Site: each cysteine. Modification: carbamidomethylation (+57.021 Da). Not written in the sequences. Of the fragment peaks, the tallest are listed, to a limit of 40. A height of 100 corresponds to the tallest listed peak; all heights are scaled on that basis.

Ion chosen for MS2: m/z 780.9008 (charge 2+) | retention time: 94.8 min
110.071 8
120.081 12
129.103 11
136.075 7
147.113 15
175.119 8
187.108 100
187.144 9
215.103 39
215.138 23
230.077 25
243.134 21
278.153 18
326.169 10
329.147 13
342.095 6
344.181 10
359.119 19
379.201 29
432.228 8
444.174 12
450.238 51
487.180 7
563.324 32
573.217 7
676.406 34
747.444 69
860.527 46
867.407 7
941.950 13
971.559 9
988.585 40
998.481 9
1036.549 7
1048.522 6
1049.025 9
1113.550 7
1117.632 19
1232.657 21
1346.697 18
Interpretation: DVNDEQLALIATMK
How sure: 0.99
Modified residues: none | Formula: C66H113N17O24S | Calculated mass: 1559.7865 Da | Error: +0.3 ppm | Intensity explained: 80% | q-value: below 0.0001 | Source protein: Xaa-Pro dipeptidase (pepQ, Q8X8I1) | Precursor neutral mass: 1559.787 Da
Assigned peaks: 147.11 is y1 +K, 278.15 is y2 +M, 379.20 is y3 +T, 450.24 is y4 +A, 563.32 is y5 +I, 676.41 is y6 +L, 747.44 is y7 +A, 860.53 is y8 +L, 988.59 is y9 +Q, 1117.63 is y10 +E, 1232.66 is y11 +D, 1346.70 is y12 +N, 215.10 is b2 +DV, 329.15 is b3 +N, 444.17 is b4 +D, 573.22 is b5 +E, 998.48 is b9, 129.10 is y1-H2O, 432.23 is y4-H2O, 971.56 is y9-NH3, 187.11 is a2, 230.08 is internal ND, 359.12 is internal NDE, 487.18 is internal NDEQ

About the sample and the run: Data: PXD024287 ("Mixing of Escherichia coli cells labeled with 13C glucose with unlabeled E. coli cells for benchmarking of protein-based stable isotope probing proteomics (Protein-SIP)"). The specimen is from Escherichia coli. Sample details: strain: K-12; material: cell pellet; medium: M9 minimal medium with glucose. Proteolytic enzyme: trypsin. Instrument = Q Exactive Plus; fragmentation = HCD.